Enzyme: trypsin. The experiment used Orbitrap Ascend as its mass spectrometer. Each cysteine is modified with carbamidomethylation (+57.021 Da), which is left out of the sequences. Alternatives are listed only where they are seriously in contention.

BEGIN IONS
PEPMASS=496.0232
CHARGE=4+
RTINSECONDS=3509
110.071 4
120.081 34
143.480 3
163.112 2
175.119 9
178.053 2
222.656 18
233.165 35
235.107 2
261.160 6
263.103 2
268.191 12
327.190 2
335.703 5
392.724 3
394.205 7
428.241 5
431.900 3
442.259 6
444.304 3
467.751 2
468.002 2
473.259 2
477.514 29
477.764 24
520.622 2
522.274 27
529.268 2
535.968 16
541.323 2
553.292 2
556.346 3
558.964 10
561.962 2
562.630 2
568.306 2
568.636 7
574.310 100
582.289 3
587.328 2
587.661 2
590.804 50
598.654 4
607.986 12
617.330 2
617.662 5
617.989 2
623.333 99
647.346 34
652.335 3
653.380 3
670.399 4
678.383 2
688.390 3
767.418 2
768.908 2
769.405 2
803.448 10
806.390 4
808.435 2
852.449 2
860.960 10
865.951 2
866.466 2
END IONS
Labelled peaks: none
Assignment: none found
Measured neutral mass: 1980.064 Da